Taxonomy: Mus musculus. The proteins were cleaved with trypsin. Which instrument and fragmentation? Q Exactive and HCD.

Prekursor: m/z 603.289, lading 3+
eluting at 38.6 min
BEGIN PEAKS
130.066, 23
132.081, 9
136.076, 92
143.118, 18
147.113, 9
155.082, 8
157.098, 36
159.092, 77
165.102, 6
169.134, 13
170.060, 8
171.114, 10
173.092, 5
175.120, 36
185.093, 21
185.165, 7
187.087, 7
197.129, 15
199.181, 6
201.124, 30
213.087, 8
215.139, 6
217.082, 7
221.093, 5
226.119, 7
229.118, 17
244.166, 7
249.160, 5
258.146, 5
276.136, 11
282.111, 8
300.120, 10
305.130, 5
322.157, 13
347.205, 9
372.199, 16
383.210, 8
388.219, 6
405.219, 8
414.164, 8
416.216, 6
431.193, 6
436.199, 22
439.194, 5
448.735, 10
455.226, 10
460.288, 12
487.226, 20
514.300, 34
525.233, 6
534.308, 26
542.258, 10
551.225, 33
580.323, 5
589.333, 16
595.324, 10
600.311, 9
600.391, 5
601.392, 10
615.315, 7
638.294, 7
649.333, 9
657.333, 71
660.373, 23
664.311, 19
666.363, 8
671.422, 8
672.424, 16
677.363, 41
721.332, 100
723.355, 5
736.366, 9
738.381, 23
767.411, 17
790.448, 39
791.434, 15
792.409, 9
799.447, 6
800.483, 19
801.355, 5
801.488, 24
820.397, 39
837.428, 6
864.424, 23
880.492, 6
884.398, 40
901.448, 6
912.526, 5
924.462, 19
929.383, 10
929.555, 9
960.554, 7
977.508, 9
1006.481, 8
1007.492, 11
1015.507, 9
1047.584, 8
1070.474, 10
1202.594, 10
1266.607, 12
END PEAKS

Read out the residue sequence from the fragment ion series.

Precursor record: m/z 603.289 | charge 3+ | neutral mass 1806.845 Da.

y series, reading in from the C-terminus, initial value water plus a proton (19.018):
y1 175.120: +156.102 = R
y3 436.199: +261.079 = possibly C(+57.02) + T, or M(+15.99) + N
y4 551.225: +115.026 = D
y5 664.311: +113.086 = L/I
y6 721.332: +57.021 = G
y7 884.398: +163.066 = Y
y8 1070.474: +186.076 = W
y10 1266.607: +196.133 = possibly P + V
Step from the last y ion to MH+: 541.25 = a gap (residues unknown)

b series (read from the N-terminus; start 1.007, a proton):
b2 185.093: +184.086 = possibly P + S
b3 300.120: +115.027 = D
b4 414.164: +114.044 = N
b5 542.258: +128.094 = K
b7 738.381: +196.123 = possibly P + V
b8 924.462: +186.081 = W

That gives [184.086]DNK[196.123]WYGLD[261.079]R; these steps do not settle the rest. Any L could be I.

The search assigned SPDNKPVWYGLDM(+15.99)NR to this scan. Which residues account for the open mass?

The gap of 184.086 is SP, calculated 184.085.
The gap of 196.123 is PV, calculated 196.121.
The gap of 261.079 is M(+15.99)N, calculated 261.078.
Total: 1806.836 Da calculated, 1806.845 Da from the precursor.

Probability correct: 0.99
Labelled peaks: 721.332 -> y6, 136.076 -> immonium Y, 159.092 -> immonium W, 657.333 -> y6-CH4SO, 884.398 -> y7, 820.397 -> y7-CH4SO, 175.120 -> y1, 157.098 -> a2, 551.225 -> y4, 738.381 -> b7, 436.199 -> y3, 185.093 -> b2, 487.226 -> y4-CH4SO, 664.311 -> y5, 924.462 -> b8, 372.199 -> y3-CH4SO, 1266.607 -> y10, 1070.474 -> y8, 542.258 -> b5, 455.226 -> internal PDNK, 1202.594 -> y10-CH4SO, 300.120 -> b3, 600.311 -> y5-CH4SO, 1006.481 -> y8-CH4SO, 414.164 -> b4, 383.210 -> internal PVW, 282.111 -> b3-H2O, 525.233 -> b5-NH3
Likely interfering peptide: KTQEQLASEMAELTAR (3+, m/z 602.64): 347.205 -> y3, 460.288 -> y4, 589.333 -> y5, 615.315 -> b5, 660.373 -> y6, 1007.492 -> y9, 1015.507 -> b9